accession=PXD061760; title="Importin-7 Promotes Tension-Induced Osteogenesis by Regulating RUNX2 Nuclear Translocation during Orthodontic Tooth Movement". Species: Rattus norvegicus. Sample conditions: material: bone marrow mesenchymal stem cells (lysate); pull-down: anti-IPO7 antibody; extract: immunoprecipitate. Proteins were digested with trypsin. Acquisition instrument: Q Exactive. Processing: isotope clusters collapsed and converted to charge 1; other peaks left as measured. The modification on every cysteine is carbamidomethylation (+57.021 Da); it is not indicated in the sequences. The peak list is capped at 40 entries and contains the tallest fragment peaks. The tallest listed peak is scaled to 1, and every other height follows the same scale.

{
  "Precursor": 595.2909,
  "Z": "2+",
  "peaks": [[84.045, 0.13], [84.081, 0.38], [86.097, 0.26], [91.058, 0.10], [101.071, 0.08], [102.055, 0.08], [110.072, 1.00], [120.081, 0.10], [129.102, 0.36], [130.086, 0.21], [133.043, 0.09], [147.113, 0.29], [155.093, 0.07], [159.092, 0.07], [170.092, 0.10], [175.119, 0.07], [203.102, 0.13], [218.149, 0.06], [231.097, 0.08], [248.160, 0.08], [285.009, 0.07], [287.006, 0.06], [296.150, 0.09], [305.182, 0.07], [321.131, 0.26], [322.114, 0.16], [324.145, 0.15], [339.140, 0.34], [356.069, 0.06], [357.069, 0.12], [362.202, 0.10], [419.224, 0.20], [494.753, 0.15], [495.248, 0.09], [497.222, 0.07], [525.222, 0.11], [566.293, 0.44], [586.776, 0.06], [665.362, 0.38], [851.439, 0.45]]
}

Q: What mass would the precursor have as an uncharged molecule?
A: 1188.567 Da, obtained as 2 × (m/z − 1.00728).

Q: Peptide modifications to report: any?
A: No, none to report.

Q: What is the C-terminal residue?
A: Lysine (K)

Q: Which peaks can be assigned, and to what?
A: 110.072: Imm-H; 851.439: y8; 566.293: y6; 665.362: y7; 84.081: Imm-K-NH3; 129.102: y1-H2O; 339.140: b3; 147.113: y1; 321.131: b3-H2O; 130.086: y1-NH3; 419.224: y5; 322.114: b3-NH3; 494.753: y9++; 324.145: int(HW); 525.222: b4; 362.202: y4; 120.081: Imm-F; 296.150: int(HW-CO); 248.160: y2; 305.182: y3; 497.222: a4; 159.092: Imm-W; 586.776: parent-NH3++

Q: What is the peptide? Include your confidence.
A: SNHWVFGGGTK
Confidence in the match: 0.99

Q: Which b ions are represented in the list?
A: b3 and b4.